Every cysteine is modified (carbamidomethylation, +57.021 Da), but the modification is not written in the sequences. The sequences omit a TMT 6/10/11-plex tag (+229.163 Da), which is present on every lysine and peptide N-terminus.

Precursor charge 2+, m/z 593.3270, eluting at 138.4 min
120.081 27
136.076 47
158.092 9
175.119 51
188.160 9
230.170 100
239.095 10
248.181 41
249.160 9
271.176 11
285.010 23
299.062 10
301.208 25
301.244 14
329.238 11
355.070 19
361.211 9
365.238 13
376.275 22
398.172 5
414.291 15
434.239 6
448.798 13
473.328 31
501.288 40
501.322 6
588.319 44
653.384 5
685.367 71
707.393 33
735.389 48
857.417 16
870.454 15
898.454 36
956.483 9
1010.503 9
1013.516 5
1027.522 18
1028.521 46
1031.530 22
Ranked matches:
  VGDSFYIR - secure, 99%
Chemical formula: C52[13C]4H85N12[15N]O15 | Theoretical neutral mass: 1184.6393 Da | Mass error: +0.2 ppm | Share of listed intensity explained: 61% | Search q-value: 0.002 | Precursor neutral mass: 1184.639 Da
Assignments:
230.170,whole tag
685.367,y5
175.119,y1
735.389,b5
136.076,Y immonium
588.319,b4
501.288,b3
898.454,b6
707.393,a5
120.081,F immonium
857.417,y7
870.454,a6
301.244,a1
329.238,b1
271.176,y2-NH3
158.092,y1-NH3
434.239,y3-NH3
398.172,int. SFY

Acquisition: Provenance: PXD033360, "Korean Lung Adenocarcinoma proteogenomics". The biological material was derived from Homo sapiens. Sample conditions: material: lung tissue; clinical group: never-smoker lung adenocarcinoma without EGFR or ALK alteration; extract: tryptic peptides, high-pH reversed-phase fraction, global proteome; fraction: 22. The digest was prepared with trypsin. Mass spectrometer Q Exactive, fragmentation HCD.